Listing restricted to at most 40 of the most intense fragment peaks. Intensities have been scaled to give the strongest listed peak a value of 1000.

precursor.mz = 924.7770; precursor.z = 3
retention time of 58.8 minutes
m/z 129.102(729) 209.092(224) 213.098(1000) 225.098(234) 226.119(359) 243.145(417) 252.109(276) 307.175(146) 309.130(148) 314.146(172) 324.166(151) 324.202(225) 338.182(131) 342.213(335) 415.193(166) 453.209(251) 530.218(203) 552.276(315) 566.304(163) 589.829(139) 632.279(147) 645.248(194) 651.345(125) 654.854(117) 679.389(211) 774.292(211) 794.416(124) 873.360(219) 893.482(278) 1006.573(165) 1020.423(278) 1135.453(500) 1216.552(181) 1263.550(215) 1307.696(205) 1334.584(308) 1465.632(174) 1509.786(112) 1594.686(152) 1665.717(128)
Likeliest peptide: NKVSHIDVITAEMAKDFVEDDTTHG (prob. 0.99)
Elemental formula: C118H186N32O43S
Monoisotopic mass: 2771.3072 Da
Precursor mass error: +0.7 ppm
Cleavages seen: 21 of 24
Protein: Structural maintenance of chromosomes protein 3 (SMC3, Q9UQE7)
Neutral mass: 2771.309 Da
Order taken from the database: N1-K2, S4-H5, H24-G25
Peak annotations: 213.098 y2, 225.098 int SH, 226.119 b2-NH3, 243.145 b2, 314.146 y3, 324.166 int VSH, 324.202 b3-H2O, 338.182 int SHI, 342.213 b3, 415.193 y4, 453.209 int SHID, 530.218 y5, 566.304 b5, 589.829 b11²⁺, 632.279 y11²⁺, 645.248 y6, 679.389 b6, 774.292 y7, 794.416 b7, 873.360 y8, 893.482 b8, 1006.573 b9, 1020.423 y9, 1135.453 y10, 1263.550 y11, 1307.696 b12, 1334.584 y12, 1465.632 y13, 1509.786 b14, 1665.717 y15

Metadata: Organism: Homo sapiens. Peptides were fragmented with HCD.